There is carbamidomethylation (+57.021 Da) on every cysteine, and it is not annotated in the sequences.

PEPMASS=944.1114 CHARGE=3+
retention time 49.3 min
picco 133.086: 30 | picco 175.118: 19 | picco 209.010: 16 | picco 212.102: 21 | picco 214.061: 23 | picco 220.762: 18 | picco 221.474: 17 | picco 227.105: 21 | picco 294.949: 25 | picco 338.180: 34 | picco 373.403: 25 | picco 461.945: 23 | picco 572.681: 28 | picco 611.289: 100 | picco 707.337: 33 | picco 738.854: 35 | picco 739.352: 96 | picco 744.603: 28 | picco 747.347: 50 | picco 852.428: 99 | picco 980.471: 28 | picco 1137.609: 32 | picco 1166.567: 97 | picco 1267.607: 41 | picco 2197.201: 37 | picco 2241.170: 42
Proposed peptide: GAFNFDQETVINPETGEQIQSWYR as its M+1 isotope
Estimated probability: 90%
Molecular formula: C126H181N33O42 | Calculated mass: 2828.3042 Da | Backbone bonds with an ion: 8 of 23 | Species: Homo sapiens | Precursor neutral mass: 2829.312 Da (M+1 peak) | Stretches of unproven order: G1-N12, P13-E14, G16-Q18, S21-W22
Annotated peaks:
175.118  y1
212.102  int(NP)
338.180  y2
611.289  y4
738.854  y12-NH3 2+
739.352  y5
747.347  y12 2+
852.428  y6
1166.567  y9
1267.607  y10

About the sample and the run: Sampled organism(s): Homo sapiens. Protease used: trypsin. Ion dissociation was performed by HCD.